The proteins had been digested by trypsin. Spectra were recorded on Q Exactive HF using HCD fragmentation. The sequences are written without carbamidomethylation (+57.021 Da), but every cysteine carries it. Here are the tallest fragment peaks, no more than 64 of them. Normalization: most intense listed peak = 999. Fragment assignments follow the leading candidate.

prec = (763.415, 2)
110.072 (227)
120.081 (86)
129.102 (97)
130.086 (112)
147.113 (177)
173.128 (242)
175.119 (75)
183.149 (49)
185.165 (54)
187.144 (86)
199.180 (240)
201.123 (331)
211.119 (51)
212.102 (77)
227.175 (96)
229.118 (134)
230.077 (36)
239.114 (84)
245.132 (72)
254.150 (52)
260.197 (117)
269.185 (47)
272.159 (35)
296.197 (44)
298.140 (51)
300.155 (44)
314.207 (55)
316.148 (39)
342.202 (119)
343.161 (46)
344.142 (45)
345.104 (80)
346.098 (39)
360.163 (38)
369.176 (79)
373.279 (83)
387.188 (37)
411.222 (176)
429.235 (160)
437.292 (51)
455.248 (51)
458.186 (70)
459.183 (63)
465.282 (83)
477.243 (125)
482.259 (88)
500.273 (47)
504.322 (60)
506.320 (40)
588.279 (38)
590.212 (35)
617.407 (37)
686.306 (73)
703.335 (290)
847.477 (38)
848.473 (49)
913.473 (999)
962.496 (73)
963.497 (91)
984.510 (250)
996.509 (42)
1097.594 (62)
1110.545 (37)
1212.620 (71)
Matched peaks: y1 at 175.119; y5 at 477.243; y7 at 703.335; y9 at 913.473; y10 at 984.510; y11 at 1097.594; y12 at 1212.620; b2 at 201.123; b3 at 314.207; b4 at 429.235; y6-18 at 588.279; y7-17 at 686.306; b3-18 at 296.197; b4-18 at 411.222; a2 at 173.128; internal LL-28 at 199.180; internal LL at 227.175; internal LD at 229.118; internal DLA at 300.155; internal LLD at 342.202; internal PEGSS at 458.186
Sequence: SLLDLAPIPEGSSAR
Confidence: 0.99
Alternative assignments: none
Mods: none
Elemental formula: C66H112N18O23
Bond coverage: 8 of 14
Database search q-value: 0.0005
Measured neutral mass: 1524.815 Da
Peptide ends: one end was not made by the enzyme